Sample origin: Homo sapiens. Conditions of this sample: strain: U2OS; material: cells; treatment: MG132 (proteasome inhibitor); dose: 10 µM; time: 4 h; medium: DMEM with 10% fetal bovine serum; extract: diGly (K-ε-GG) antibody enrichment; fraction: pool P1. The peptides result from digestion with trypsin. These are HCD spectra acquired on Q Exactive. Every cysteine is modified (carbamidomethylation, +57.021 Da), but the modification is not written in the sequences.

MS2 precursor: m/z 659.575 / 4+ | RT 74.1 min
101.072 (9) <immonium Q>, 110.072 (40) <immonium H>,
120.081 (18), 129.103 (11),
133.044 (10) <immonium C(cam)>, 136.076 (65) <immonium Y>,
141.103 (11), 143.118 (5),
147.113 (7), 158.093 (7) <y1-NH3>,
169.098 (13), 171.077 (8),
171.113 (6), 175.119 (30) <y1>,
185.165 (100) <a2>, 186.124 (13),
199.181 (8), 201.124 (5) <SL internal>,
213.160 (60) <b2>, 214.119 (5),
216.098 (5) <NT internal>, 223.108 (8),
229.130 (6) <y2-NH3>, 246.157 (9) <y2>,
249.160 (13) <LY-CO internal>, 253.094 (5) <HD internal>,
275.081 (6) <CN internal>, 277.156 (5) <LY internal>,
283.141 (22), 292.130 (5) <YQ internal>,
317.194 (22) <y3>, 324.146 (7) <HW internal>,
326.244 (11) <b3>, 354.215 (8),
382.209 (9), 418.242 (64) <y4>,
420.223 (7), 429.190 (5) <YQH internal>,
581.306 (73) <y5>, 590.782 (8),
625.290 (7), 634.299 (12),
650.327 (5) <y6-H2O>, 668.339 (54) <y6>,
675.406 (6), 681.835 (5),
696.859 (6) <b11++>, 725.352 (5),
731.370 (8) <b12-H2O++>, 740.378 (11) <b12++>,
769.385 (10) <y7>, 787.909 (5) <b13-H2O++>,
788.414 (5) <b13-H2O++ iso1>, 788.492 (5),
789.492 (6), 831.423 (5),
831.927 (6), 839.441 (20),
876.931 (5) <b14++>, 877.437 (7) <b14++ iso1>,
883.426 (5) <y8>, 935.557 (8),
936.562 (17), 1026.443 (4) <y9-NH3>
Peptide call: LVLYQHWSLHDSLCNTSYTAAR
Certainty: near certain, 99%
Other candidates: none in contention
Modified residues: only the fixed ones | Chemical formula: C117H175N33O35S | Calculated monoisotopic mass: 2634.2649 Da | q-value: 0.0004